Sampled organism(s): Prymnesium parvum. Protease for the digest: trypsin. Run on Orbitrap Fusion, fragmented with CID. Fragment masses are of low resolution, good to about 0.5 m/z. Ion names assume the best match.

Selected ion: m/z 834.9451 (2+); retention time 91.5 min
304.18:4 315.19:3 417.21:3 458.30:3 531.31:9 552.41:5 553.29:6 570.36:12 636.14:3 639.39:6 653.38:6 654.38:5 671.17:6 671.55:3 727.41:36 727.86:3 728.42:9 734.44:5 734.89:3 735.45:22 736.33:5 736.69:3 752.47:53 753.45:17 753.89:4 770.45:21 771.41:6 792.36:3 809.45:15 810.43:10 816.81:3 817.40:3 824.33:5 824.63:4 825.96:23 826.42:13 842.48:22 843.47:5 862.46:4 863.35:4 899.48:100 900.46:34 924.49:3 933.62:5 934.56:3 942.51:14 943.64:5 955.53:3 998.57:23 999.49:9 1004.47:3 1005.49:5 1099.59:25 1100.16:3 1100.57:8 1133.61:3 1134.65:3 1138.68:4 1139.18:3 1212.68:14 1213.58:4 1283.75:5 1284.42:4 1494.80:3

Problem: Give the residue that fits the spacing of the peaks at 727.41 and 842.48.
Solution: The two peaks differ by 115.07; this matches aspartate (D), residue mass 115.03.

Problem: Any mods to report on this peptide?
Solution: No.

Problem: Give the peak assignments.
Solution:
- 304.18: y2
- 315.19: b3
- 417.21: y3
- 531.31: y4
- 552.41: b6-H2O
- 553.29: b6-NH3
- 570.36: b6
- 653.38: b7-H2O
- 727.41: y6
- 734.44: y14++
- 752.47: b8-H2O
- 770.45: b8
- 771.41: b8 M+1
- 809.45: b9-H2O
- 825.96: parent-H2O++
- 842.48: y7
- 843.47: y7 M+1
- 899.48: y8
- 900.46: y8 M+1
- 924.49: b10-H2O
- 942.51: b10
- 943.64: b10 M+1
- 998.57: y9
- 999.49: y9 M+1
- 1099.59: y10
- 1138.68: b12
- 1212.68: y11
- 1213.58: y11 M+1
- 1283.75: y12
- 1494.80: b15

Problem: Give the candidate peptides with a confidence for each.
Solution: {"SNLAALTVGDPVNLER": 0.99}

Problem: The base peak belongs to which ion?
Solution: The identity of the m/z 899.48 peak is y8: the last 8 residues (GDPVNLER), charge 1+.

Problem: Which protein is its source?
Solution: Riboflavin synthase (AB1Y20_021452, A0AB34JMC6), residues 118 to 133.

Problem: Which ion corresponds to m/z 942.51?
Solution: What appears at m/z 942.51 is b10, namely the first 10 residues (SNLAALTVGD), charge 1+.